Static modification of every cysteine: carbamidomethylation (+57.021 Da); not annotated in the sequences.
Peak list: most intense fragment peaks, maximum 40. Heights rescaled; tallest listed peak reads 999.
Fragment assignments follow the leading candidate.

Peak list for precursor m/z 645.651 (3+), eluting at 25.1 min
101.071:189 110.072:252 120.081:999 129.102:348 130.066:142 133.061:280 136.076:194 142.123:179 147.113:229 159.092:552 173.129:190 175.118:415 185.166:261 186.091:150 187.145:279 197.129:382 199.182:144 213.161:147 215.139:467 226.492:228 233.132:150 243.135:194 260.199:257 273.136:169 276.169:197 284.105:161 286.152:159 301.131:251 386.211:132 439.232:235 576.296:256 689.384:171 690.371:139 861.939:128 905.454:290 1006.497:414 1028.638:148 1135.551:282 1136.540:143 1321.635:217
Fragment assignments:
y(1)	175.118
y(2)	276.169
y(3)	439.232
y(4)	576.296
y(5)	689.384
y(7)	905.454
y(8)	1006.497
y(9)	1135.551
y(10)	1321.635
b(2)	215.139
b(2)-H2O	197.129
a(2)	187.145
EI internal	243.135
WN-CO internal	273.136
WN internal	301.131
immonium H	110.072
immonium Y	136.076
immonium W	159.092
Suggested sequence: LTVWNWETSEIHYTR
Certainty: confident
Modifications: none
Molecular formula: C89H127N23O26
Calculated monoisotopic mass: 1933.9323 Da
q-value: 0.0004
Species: Saccharomyces cerevisiae
Precursor neutral mass: 1933.931 Da

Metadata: The biological source of the sample is Saccharomyces cerevisiae. The study asks which proteins partner with the F-box protein Dia2 of the SCF-Dia2 ubiquitin ligase in budding yeast, and which partners depend on the Dia2 TPR domain. Protein A-tagged Dia2 or Dia2∆TPR was immunoprecipitated from S-phase cell extracts. Controls were TAP tag alone and TAP-tagged Sld5 of the CMG helicase. Sample conditions: strain: W303 background; material: cell extract immunoprecipitate; time: mid S-phase; extract: IgG immunoprecipitation, gel lane cut into 40 slices. The enzyme used for digestion was trypsin. MS instrument: Orbitrap Exploris 480.